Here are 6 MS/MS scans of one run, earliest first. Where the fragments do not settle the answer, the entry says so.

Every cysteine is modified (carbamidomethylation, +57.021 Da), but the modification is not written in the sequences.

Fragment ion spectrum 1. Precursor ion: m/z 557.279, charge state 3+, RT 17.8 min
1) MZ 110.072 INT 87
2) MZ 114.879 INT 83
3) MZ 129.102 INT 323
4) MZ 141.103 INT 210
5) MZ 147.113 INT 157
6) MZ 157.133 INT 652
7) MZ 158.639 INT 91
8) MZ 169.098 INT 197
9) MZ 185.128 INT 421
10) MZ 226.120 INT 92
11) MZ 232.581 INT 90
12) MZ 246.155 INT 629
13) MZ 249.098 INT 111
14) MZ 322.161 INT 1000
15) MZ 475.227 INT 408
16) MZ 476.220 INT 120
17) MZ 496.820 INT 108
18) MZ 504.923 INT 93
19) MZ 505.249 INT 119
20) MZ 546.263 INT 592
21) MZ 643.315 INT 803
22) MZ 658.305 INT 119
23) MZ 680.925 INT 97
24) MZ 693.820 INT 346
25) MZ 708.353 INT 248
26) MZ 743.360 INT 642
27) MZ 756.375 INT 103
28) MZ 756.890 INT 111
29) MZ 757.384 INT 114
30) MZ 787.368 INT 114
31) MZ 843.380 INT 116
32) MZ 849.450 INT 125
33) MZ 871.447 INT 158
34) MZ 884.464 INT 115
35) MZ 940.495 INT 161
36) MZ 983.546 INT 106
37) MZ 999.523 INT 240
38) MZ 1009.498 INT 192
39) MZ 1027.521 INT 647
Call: ALVARQEN[Deamidated]GSPAGGDAR
Reliability: good
Modified residues: deamidation on N8
Measured neutral mass: 1668.815 Da
Peak annotations: {"int(PA-CO)": 141.103, "a2": 157.133, "int(PA)": 169.098, "b2": 185.128, "int(PAG)": 226.120, "y2": 246.155, "y7++": 322.161, "y5": 475.227, "y6": 546.263, "y7": 643.315, "y13++": 658.305, "y14++": 693.820, "y15++": 743.360, "y9": 787.368, "b9": 940.495, "a10": 999.523, "b10-H2O": 1009.498, "b10": 1027.521}

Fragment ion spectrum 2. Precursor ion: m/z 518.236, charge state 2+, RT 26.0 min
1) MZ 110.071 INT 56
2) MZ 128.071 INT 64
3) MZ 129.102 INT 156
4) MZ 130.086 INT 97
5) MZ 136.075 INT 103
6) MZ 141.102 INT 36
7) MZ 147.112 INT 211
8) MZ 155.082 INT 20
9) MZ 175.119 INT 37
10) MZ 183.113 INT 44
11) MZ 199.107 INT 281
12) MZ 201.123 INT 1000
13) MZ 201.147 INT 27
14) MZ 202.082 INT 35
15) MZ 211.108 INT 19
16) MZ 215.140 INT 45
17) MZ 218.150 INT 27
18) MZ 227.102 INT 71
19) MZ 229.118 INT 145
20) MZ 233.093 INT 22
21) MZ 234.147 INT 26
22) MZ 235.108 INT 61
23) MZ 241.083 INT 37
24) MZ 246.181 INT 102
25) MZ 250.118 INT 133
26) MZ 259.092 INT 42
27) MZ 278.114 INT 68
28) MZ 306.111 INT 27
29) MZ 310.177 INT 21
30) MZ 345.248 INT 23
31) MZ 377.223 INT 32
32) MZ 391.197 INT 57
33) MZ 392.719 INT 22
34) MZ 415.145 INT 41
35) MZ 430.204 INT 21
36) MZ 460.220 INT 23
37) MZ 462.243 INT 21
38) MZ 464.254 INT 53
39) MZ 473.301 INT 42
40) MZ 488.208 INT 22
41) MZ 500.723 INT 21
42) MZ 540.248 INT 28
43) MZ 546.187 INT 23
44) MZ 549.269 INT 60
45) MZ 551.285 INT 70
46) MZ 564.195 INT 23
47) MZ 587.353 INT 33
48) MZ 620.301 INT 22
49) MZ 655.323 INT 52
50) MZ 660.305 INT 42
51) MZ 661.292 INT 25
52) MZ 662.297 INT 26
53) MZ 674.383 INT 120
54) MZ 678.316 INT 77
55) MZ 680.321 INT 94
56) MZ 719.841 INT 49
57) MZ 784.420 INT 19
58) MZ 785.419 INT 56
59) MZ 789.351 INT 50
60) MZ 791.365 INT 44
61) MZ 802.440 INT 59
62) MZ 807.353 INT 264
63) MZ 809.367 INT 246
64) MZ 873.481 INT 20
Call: DIEESS[Dehydrated]M[Oxidation]VK
Reliability: fair
Competing matches: DIEES[Dehydrated]SM[Oxidation]VK, speculative
The peaks do not settle the modification site.
Measured neutral mass: 1034.457 Da
Peak annotations (first sequence): {"y1-H2O": 129.102, "y1-NH3": 130.086, "y1": 147.112, "a2": 201.123, "b2-H2O": 211.108, "b2": 229.118, "int(EE-H2O)": 241.083, "y2": 246.181, "int(EE)": 259.092, "int(EESS[Dehydrated])": 415.145, "y4": 462.243, "y5": 549.269, "y6-H2O": 660.305, "y6-NH3": 661.292, "y6": 678.316, "y7-H2O": 789.351, "y7": 807.353}

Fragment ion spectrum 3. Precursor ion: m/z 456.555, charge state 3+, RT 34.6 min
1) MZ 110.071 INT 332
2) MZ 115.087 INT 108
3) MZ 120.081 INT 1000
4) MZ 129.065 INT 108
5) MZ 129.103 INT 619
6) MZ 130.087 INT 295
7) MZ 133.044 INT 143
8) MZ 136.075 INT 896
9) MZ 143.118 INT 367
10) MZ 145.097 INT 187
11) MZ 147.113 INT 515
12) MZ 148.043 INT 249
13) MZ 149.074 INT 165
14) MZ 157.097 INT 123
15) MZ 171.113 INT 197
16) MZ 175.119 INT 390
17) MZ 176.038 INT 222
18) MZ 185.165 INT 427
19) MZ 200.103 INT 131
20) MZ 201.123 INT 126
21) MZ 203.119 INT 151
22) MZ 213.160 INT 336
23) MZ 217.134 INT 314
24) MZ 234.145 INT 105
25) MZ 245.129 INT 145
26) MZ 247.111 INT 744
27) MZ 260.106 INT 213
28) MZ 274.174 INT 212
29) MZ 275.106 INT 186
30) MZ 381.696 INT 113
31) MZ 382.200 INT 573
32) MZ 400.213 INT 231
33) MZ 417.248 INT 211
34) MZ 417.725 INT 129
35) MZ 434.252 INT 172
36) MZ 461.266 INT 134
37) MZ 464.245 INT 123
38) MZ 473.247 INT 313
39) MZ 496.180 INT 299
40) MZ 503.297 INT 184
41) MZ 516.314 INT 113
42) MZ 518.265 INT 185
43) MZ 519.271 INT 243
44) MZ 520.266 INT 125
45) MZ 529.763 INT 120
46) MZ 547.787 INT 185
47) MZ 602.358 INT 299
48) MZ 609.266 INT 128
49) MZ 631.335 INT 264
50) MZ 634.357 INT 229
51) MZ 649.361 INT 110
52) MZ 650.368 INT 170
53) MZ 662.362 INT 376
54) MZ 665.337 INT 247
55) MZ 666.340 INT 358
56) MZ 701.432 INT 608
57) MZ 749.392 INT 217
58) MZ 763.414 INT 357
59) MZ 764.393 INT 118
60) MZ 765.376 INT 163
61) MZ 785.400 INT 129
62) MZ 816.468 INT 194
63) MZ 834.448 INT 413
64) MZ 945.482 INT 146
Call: CIMQ[Deamidated]ATDIMRK
Reliability: tentative
Competing matches: CIMQATDIMRK with an M+1 precursor, speculative
Either deamidation, or the instrument picked a heavier isotope.
Measured neutral mass: 1366.643 Da
Peak annotations (first sequence): {"y1-H2O": 129.103, "y1-NH3": 130.087, "a1": 133.044, "y1": 147.113, "y4++": 274.174, "y7++": 417.725, "y3": 434.252, "y8-H2O++": 473.247, "y5": 662.362, "y6": 763.414, "y7": 834.448, "y8-H2O": 945.482}

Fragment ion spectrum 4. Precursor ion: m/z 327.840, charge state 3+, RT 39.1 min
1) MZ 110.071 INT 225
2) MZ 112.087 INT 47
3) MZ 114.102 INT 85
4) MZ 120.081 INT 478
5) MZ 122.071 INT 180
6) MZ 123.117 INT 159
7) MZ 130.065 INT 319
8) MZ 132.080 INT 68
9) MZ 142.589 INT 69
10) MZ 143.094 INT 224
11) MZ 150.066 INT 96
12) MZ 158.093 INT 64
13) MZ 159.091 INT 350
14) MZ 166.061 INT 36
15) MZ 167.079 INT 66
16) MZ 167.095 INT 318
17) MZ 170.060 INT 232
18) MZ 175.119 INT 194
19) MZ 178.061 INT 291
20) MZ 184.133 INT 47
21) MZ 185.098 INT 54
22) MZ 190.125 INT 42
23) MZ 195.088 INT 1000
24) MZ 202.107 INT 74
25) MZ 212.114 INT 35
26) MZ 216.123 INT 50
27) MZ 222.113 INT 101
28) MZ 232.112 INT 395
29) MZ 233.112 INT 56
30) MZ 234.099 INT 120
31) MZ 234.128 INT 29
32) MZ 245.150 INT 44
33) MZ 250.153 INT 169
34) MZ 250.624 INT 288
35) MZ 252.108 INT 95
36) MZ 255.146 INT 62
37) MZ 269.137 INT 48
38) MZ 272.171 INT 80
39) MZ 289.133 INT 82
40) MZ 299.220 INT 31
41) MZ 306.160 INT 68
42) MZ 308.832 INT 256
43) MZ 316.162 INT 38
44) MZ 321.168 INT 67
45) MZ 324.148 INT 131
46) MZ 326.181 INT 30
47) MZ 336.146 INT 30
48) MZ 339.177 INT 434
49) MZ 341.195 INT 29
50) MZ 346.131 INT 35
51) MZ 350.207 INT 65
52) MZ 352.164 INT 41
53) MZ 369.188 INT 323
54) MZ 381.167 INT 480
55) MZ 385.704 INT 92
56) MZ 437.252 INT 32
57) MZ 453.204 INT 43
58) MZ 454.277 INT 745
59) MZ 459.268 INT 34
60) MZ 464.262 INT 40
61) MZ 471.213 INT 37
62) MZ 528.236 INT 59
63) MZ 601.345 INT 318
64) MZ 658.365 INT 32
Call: GHWFLS[Dehydrated]PR
Reliability: good
Modified residues: dehydration on S6
Measured neutral mass: 980.498 Da
Peak annotations: {"Imm-H": 110.071, "Imm-R-NH3": 112.087, "Imm-F": 120.081, "y1-NH3": 158.093, "Imm-W": 159.091, "a2": 167.095, "y1": 175.119, "b2": 195.088, "y2-NH3": 255.146, "y2": 272.171, "y7+++": 308.832, "b5++": 321.168, "y3": 341.195, "b3": 381.167, "y6-NH3++": 385.704, "y4-NH3": 437.252, "y4": 454.277, "int(HWF)": 471.213, "b4": 528.236, "y5": 601.345}

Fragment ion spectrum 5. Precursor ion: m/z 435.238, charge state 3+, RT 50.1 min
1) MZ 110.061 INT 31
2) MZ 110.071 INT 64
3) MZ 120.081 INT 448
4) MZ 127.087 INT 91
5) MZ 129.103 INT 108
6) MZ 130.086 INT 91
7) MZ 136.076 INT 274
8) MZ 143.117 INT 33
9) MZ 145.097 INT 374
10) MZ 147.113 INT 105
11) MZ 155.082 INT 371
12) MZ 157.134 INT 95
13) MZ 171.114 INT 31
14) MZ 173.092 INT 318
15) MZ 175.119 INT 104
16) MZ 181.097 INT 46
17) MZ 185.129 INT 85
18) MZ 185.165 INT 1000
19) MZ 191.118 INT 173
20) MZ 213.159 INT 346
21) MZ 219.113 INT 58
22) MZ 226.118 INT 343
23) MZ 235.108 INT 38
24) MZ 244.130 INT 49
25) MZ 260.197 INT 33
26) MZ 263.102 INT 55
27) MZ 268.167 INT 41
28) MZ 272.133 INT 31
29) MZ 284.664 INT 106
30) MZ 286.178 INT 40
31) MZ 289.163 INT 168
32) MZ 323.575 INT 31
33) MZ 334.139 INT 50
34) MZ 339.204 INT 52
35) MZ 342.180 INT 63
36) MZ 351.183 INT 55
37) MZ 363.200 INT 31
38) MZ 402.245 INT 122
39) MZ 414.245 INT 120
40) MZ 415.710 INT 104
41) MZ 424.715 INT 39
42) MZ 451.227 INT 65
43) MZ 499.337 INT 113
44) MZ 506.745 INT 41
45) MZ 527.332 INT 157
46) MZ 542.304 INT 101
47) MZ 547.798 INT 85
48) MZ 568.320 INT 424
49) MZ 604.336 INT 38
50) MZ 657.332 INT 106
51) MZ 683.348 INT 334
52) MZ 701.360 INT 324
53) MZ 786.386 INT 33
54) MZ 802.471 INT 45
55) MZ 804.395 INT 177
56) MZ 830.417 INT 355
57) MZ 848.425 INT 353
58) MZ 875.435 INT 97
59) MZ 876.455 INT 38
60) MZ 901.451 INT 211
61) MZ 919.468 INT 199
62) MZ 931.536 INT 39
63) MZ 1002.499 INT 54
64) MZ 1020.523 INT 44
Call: VLATAFD[Dehydrated]TTLGGR
Reliability: tentative
Competing matches: VLATAFDTT[Dehydrated]LGGR, speculative; VLATAFDT[Dehydrated]TLGGR, speculative
The peaks do not settle the modification site.
Measured neutral mass: 1302.692 Da
Peak annotations (first sequence): {"Imm-F": 120.081, "int(LG-CO)": 143.117, "int(AT-CO)": 145.097, "int(AT-H2O)": 155.082, "int(LA-CO)": 157.134, "int(LG)": 171.114, "int(AT)": 173.092, "y1": 175.119, "int(LA)": 185.129, "a2": 185.165, "int(AF-CO)": 191.118, "b2": 213.159, "int(AF)": 219.113, "int(ATA-H2O)": 226.118, "int(ATA)": 244.130, "int(LAT-H2O)": 268.167, "y3-NH3": 272.133, "int(LAT)": 286.178, "y3": 289.163, "y7-H2O++": 342.180, "y7++": 351.183, "y4": 402.245, "y8-H2O++": 415.710, "y8++": 424.715, "y9-H2O++": 451.227, "y6": 604.336, "y7-H2O": 683.348, "y7": 701.360, "y8-H2O": 830.417, "y8": 848.425, "y9-H2O": 901.451, "y9": 919.468, "y10-H2O": 1002.499, "y10": 1020.523}

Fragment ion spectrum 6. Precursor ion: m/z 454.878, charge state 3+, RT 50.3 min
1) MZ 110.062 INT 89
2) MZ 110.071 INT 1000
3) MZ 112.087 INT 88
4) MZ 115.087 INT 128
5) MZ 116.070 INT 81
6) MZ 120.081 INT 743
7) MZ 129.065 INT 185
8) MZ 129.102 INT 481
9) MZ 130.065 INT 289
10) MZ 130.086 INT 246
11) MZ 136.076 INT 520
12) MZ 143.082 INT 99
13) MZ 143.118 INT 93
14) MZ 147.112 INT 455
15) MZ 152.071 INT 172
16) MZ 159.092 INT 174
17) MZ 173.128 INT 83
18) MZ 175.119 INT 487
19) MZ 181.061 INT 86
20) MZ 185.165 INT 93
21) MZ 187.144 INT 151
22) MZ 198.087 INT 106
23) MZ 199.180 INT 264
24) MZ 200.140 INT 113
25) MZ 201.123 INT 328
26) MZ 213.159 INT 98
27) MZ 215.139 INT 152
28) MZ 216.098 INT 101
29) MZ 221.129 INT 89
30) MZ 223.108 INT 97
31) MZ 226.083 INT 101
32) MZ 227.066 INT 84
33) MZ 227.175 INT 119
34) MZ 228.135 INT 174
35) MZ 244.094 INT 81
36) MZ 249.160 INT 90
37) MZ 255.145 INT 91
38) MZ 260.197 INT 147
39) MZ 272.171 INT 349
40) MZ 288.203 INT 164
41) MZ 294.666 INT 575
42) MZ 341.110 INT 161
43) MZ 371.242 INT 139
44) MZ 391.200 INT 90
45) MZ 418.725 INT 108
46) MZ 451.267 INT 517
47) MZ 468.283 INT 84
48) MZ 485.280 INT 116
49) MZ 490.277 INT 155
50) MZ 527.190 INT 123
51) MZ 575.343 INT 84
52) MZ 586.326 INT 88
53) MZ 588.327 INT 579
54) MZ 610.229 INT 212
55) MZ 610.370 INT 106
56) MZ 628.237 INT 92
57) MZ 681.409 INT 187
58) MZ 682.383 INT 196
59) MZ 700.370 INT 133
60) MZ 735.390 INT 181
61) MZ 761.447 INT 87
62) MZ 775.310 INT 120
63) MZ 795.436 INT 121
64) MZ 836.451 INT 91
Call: QDD[Dehydrated]WTFHYLR
Reliability: fair
Competing matches: QDDWT[Dehydrated]FHYLR, speculative
The peaks do not settle the modification site.
Measured neutral mass: 1361.612 Da
Peak annotations (first sequence): {"Imm-H": 110.071, "Imm-R-NH3": 112.087, "Imm-F": 120.081, "Imm-Y": 136.076, "Imm-W": 159.092, "y1": 175.119, "a2": 216.098, "b2-H2O": 226.083, "b2-NH3": 227.066, "b2": 244.094, "y2": 288.203, "y4++": 294.666, "b3": 341.110, "y6++": 418.725, "y3": 451.267, "b4": 527.190, "y4": 588.327, "b5-H2O": 610.229, "b5": 628.237, "y5": 735.390, "b6": 775.310, "y6": 836.451}

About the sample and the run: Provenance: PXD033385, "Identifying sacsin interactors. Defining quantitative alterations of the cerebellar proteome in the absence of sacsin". The study covers Homo sapiens and Mus musculus. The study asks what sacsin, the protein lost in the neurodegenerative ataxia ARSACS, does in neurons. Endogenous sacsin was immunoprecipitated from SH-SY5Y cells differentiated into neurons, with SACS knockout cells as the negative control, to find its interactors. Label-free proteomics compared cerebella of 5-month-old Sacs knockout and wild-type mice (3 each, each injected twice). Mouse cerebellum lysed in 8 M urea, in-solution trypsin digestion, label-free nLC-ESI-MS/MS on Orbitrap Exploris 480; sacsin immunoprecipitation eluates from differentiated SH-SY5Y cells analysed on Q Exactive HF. Conditions of this sample: strain: C57BL/6; material: cerebellum; genotype: wild type; extract: whole tissue lysate (8 M urea); method: Orbitrap Exploris 480. The digest was prepared with trypsin. The fragmentation method was HCD.